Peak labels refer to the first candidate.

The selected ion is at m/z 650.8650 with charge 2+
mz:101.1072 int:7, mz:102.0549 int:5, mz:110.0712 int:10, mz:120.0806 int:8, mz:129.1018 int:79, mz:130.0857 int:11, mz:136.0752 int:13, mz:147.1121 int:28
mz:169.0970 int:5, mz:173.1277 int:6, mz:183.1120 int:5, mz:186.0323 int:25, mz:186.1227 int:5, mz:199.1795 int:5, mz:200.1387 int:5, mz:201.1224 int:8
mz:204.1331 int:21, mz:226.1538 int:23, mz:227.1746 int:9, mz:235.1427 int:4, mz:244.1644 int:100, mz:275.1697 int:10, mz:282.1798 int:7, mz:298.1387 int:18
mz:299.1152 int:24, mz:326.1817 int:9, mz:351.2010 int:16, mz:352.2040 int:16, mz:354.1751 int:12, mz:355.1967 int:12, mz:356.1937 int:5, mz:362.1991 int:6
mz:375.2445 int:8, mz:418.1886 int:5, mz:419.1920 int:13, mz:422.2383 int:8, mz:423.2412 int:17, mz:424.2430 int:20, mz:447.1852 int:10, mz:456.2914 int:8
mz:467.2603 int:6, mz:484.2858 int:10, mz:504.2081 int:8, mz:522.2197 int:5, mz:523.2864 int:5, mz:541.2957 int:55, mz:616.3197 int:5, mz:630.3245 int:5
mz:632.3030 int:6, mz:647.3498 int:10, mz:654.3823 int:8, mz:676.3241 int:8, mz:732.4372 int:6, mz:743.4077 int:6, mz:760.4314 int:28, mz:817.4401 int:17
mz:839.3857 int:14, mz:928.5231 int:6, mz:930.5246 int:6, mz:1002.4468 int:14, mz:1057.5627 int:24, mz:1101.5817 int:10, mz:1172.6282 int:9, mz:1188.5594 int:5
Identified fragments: a1 at 101.1072, E immonium at 102.0549, y1-H2O at 129.1018, y1-NH3 at 130.0857, Y immonium at 136.0752, y1 at 147.1121, internal-PA at 169.0970, b2-NH3 at 183.1120, b2 at 200.1387, y2-H2O at 226.1538, y2 at 244.1644, internal-IPA at 282.1798, internal-PAE at 298.1387, b4-NH3 at 354.1751, y3-H2O at 355.1967, internal-AGNI at 356.1937, a5 at 456.2914, b5-NH3 at 467.2603, b5 at 484.2858, y5-H2O at 523.2864, y5 at 541.2957, b6-NH3 at 630.3245, b6 at 647.3498, y6 at 654.3823, a7 at 732.4372, b7-NH3 at 743.4077, b7 at 760.4314, y7 at 817.4401, b9 at 928.5231, y8 at 930.5246, b10 at 1057.5627, y10 at 1101.5817, y11 at 1172.6282
Possible peptides:
1) KAGNIYIPAEPK (prob. 99%)
Theoretical neutral mass: 1299.7187 Da
Intensity explained: 63%
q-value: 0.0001
Protein: Large ribosomal subunit protein uL30 (AaeL_AAEL012585, Q0IEA4)
Residues: 91-102
Neutral mass: 1299.715 Da

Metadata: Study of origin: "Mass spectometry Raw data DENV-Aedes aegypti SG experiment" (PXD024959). Organisms in this study: Aedes aegypti and Dengue virus. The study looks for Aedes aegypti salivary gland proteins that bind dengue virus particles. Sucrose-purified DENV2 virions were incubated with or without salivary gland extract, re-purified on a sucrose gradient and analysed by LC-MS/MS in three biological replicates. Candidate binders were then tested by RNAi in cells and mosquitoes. Digest: trypsin.